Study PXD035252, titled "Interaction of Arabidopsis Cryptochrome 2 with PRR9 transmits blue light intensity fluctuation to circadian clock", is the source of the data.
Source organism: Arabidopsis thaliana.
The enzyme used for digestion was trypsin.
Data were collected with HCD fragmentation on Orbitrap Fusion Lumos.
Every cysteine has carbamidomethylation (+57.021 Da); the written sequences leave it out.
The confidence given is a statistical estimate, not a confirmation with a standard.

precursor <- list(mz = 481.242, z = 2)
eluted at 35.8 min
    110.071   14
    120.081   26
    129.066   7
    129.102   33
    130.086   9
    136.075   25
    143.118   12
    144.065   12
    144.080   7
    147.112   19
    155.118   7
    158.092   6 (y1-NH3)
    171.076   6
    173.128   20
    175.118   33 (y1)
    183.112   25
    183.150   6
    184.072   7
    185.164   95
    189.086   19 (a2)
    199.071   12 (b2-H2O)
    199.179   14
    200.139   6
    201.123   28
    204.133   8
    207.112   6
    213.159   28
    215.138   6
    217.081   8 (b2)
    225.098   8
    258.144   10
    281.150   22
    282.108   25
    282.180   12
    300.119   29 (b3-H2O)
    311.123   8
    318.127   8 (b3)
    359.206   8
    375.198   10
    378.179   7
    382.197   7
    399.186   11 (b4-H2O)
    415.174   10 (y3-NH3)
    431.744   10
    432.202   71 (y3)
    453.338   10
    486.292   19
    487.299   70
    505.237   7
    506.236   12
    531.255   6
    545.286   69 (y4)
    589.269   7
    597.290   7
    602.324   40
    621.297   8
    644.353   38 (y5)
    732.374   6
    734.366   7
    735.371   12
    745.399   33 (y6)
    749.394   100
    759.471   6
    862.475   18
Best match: DTTVLPCR
Estimated confidence: near certain, 99%
Explained intensity: 28% | Cleavages seen: 5 of 7 | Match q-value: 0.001 | Residues the ladder does not order: D1-T2, P6-C7